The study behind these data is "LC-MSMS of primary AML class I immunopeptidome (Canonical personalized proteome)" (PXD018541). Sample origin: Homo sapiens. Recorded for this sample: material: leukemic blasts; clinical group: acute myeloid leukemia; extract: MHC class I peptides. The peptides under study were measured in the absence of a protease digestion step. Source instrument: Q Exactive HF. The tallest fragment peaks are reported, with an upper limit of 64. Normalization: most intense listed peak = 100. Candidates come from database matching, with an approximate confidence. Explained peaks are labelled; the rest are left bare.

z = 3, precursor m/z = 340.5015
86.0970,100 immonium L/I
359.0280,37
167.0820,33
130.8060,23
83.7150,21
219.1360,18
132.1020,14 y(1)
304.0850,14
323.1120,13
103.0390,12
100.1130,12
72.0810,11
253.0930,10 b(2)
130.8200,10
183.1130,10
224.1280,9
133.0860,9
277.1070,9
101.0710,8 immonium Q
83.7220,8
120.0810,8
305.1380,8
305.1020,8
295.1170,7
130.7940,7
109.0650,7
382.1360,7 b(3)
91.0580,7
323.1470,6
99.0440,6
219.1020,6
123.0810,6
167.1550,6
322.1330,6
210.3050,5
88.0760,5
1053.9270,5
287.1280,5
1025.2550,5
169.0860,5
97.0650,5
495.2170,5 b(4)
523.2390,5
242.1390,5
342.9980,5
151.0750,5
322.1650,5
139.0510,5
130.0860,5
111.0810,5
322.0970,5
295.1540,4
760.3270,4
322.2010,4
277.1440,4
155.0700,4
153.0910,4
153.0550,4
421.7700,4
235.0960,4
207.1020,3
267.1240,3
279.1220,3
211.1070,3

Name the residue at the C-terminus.
Leucine or isoleucine (L/I).

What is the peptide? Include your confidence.
* DHELHGAQL - strong, 95%

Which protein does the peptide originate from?
Protein mono-ADP-ribosyltransferase PARP10 (PARP10, Q53GL7), residues 70 to 78.

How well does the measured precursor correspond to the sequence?
m/z calculated: 340.5017. Resulting error: -0.5 ppm.